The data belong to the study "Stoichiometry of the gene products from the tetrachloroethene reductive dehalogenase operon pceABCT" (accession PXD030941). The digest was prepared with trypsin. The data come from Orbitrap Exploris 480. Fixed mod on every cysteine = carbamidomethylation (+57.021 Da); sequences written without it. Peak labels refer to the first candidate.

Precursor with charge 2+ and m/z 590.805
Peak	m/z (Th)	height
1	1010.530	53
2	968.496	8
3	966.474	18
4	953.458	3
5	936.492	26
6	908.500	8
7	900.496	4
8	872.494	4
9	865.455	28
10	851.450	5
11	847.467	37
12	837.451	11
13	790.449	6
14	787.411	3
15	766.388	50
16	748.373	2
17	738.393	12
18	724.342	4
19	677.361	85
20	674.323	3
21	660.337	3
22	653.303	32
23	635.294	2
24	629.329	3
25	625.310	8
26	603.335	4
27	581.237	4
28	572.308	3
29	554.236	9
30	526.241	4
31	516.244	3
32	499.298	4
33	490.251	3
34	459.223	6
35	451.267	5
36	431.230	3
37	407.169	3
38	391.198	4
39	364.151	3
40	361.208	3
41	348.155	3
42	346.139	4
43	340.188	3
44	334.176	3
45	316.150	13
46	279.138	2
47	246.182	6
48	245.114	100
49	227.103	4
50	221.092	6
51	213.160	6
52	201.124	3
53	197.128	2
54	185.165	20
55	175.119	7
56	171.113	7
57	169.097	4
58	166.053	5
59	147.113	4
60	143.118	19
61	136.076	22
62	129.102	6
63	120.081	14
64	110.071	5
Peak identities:
y2	245.114
y3	316.150
b4	407.169
b5	554.236
b6	653.303
b7	766.388
b8	865.455
b9	936.492
y2-H2O	227.103
b6-H2O	635.294
b7-H2O	748.373
a5	526.241
a6	625.310
a7	738.393
a9	908.500
int PDFV	459.223
int PDFVL	572.308
imm(H)	110.071
imm(F)	120.081
Sequences that fit:
#1 HGPDFVLVAPE [99%]
Modifications: none; Elemental formula: C55H81N13O16; Calculated mass: 1179.5924 Da; Backbone bonds with an ion: 6 of 10; Precursor neutral mass: 1179.595 Da; Termini: one end was not made by the enzyme; Order not fixed by the main ion series: H1-D4, P10-E11